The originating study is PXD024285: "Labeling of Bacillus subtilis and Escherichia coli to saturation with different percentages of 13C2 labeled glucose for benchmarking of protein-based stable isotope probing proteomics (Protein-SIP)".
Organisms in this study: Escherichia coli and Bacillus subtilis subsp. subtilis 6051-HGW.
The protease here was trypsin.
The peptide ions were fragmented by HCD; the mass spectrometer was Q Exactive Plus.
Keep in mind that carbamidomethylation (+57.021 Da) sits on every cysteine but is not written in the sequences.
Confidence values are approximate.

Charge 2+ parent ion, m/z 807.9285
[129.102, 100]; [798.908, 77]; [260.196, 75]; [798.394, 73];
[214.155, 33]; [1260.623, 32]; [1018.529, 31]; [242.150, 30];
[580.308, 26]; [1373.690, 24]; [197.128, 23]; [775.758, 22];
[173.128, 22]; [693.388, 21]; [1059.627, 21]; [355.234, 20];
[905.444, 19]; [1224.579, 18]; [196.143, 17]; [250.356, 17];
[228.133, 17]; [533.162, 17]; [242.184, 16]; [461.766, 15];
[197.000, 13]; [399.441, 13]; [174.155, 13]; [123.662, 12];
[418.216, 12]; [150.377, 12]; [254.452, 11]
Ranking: {"QLLNQLCQEDIKI": "fairly high, 90%"}
PTMs: only the fixed ones; Mass error: -1.4 ppm; Explained intensity: 40%; Bond coverage: 5 of 12; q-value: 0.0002; From protein: Probable nitronate monooxygenase (yrpB, O05413); Taxon: Bacillus subtilis; Precursor neutral mass: 1613.842 Da
Annotated peaks: 260.20 (y2); 905.44 (y7); 1018.53 (y8); 1260.62 (y10); 242.15 (b2); 355.23 (b3); 242.18 (y2-H2O); 580.31 (b5-NH3); 693.39 (b6-NH3); 1224.58 (b10-H2O); 214.16 (a2); 533.16 (CQED internal)